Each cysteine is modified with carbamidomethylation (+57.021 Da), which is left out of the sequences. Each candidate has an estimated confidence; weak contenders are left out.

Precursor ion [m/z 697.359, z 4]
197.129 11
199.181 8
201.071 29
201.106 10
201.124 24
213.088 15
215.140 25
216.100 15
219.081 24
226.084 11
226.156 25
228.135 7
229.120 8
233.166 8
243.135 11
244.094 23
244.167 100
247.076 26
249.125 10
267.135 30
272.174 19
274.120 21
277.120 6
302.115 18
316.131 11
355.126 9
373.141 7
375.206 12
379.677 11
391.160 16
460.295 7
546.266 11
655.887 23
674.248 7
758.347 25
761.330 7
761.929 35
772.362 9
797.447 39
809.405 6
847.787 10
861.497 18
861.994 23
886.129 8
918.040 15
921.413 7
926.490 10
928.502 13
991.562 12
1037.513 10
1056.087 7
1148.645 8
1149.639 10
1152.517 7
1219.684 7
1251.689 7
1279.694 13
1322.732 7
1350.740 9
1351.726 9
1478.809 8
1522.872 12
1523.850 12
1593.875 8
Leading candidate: MDWENEFLKAPDIIRPLSQQMPK - secure, 99%
Modified residues: none; Formula: C125H196N32O36S2; Intensity explained: 42%; Backbone bonds with an ion: 11 of 22; Neutral mass: 2785.407 Da
Peak annotations: y2 244.167 | y3 375.206 | y8 928.502 | y11 2+ 655.887 | y13 2+ 761.929 | y14 1593.875 | y14 2+ 797.447 | y15 2+ 861.497 | y16 2+ 918.040 | y17 2+ 991.562 | y18 2+ 1056.087 | b2 247.076 | y2-H2O 226.156 | a2 219.081 | internal-NEF 391.160 | internal-FLKA 460.295 | y15 2+ iso1 861.994

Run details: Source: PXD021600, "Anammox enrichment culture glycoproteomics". Species listed for the study: Candidatus Kuenenia stuttgartensis and Candidatus Brocadia sapporoensis. The sample: material: enrichment culture biomass. The peptides come from proteins digested with trypsin. Acquired on Q Exactive with HCD.